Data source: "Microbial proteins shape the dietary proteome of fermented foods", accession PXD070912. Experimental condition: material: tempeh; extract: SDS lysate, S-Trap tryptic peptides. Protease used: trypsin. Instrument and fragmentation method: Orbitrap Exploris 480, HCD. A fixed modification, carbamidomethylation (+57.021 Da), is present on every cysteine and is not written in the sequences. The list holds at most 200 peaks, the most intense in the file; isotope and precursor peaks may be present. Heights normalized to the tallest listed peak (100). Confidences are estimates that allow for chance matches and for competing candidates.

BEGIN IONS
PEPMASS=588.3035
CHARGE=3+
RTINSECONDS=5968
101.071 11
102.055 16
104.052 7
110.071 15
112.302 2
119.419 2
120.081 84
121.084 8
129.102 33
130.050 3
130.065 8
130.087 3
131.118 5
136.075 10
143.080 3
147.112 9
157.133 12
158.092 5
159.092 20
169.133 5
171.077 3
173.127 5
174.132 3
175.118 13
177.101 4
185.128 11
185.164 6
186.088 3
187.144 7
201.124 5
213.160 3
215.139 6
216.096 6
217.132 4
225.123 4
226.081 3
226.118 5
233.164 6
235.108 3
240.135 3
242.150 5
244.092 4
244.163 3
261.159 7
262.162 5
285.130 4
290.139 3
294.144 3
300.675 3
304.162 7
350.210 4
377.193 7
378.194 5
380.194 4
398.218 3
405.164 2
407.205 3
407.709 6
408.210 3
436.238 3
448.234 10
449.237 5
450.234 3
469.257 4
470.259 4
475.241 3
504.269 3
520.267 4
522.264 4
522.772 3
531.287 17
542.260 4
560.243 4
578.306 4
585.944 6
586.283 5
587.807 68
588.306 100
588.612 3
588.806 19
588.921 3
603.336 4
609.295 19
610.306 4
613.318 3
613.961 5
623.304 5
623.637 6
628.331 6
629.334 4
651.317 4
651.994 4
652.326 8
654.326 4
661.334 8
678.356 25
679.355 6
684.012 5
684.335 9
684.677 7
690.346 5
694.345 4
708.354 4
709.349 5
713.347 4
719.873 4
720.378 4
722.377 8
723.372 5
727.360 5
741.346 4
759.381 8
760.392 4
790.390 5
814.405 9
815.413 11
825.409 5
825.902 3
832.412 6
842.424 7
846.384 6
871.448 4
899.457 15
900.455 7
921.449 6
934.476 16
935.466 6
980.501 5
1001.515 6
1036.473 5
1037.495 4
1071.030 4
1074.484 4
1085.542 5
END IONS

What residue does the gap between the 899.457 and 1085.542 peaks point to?
Gap of 186.085 observed, consistent with residue mass 186.079 for tryptophan (W).

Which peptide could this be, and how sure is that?
LAARDTVDGWFNIER
Confidence: confident

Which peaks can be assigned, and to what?
Imm-E (102.055) | Imm-F (120.081) | Imm-F 13C (121.084) | a2 (157.133) | y1-NH3 (158.092) | Imm-W (159.092) | y1 (175.118) | b2 (185.128) | y2 (304.162) | b9++ (450.234) | y4 (531.287) | b6 (628.331) | b6 13C (629.334) | y5-NH3 (661.334) | y5 (678.356) | y5 13C (679.355) | y14++ (825.409) | b8 (842.424) | b9 (899.457) | b9 13C (900.455) | y7 (921.449) | y8 (1036.473) | b10 (1085.542)